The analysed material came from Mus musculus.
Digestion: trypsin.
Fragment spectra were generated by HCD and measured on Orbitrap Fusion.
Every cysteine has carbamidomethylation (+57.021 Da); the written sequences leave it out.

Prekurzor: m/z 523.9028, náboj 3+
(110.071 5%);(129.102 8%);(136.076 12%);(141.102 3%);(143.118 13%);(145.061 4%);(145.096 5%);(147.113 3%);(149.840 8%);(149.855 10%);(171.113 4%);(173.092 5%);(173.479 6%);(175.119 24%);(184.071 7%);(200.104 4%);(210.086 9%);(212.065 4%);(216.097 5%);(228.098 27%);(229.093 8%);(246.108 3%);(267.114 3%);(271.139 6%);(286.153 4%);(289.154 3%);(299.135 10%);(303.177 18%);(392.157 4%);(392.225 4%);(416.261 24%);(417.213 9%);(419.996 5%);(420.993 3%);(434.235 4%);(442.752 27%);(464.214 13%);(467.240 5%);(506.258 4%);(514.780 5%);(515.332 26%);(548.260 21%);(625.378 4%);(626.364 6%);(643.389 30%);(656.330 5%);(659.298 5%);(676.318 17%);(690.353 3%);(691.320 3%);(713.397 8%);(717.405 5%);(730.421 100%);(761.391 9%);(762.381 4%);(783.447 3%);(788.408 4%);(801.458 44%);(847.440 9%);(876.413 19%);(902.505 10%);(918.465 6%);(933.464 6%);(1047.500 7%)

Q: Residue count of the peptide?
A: Residues: 11.

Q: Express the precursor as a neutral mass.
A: Evaluating 3 × (m/z − 1.00728) gives 1568.687 Da.

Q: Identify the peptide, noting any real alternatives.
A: NNYMEK[GG]QMNQR
Confidence: secure, 99%

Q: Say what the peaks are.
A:
136.076	imm Y
175.119	y1
212.065	b2-NH3
229.093	b2
286.153	y2-NH3
303.177	y2
392.157	b3
548.260	y4
659.298	y5-NH3
676.318	y5
918.465	y6
1047.500	y7
Further peaks fit a co-eluting peptide: GSTASQVLQR, 2+, precursor 523.78. Ions: b2 145.061, b3 246.108, y3 416.261, y4 515.332, y5 643.389, y6 730.421, y7 801.458, y8 902.505